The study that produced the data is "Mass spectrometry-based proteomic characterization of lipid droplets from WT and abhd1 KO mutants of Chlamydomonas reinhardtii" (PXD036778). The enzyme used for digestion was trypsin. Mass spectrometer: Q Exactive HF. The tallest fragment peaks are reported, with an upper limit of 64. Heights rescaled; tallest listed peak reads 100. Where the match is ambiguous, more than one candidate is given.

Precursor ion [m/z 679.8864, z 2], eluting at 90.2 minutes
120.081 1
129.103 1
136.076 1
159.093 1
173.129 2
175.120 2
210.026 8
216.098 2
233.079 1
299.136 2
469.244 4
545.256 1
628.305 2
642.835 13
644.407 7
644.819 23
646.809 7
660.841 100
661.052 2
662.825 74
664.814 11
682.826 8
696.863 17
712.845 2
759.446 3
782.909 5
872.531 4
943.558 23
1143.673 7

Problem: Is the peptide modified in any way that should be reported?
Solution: None to report.

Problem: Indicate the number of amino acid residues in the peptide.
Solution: Length: 13 residues.

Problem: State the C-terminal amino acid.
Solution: Arginine [R].

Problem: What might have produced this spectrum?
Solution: SQTVALDSGVLLR (prob. 0.99)

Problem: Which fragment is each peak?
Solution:
* 175.120 = y1
* 216.098 = b2
* 299.136 = b3-H2O
* 469.244 = b5-H2O
* 644.407 = y6
* 759.446 = y7
* 872.531 = y8
* 943.558 = y9
* 1143.673 = y11

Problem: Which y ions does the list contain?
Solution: y1, y6, y7, y8, y9 and y11.

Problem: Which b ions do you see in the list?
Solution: b2.